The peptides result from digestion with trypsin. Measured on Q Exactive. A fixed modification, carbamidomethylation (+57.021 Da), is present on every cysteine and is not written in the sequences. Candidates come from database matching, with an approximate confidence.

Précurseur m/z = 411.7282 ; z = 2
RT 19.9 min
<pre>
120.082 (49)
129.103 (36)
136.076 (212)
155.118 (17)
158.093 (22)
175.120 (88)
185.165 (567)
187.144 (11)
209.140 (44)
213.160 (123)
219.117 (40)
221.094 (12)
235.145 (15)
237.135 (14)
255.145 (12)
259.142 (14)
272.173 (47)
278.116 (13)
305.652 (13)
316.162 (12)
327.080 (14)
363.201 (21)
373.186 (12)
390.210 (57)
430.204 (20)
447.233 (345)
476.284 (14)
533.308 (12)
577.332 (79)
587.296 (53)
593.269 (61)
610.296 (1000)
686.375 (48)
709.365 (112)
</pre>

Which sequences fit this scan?
LVYGGGTR [secure]

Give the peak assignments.
136.076 = immonium Y, 158.093 = y1-NH3, 175.120 = y1, 185.165 = a2, 213.160 = b2, 221.094 = YG internal, 259.142 = y2-NH3, 278.116 = YGG internal, 305.652 = y6++, 316.162 = y3-NH3, 373.186 = y4-NH3, 390.210 = y4, 430.204 = y5-NH3, 447.233 = y5, 593.269 = y6-NH3, 610.296 = y6, 709.365 = y7

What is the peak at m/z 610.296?
The peak at m/z 610.296 is y6: the last 6 residues (YGGGTR), charge 1+.

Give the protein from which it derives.
Cytokinin riboside 5'-monophosphate phosphoribohydrolase (BruAb1_0461, Q57ES8), residues 39 to 46.

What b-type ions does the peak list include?
b2.

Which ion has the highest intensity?
The ion at m/z 610.296 is y6, corresponding to the last 6 residues (YGGGTR), charge 1+.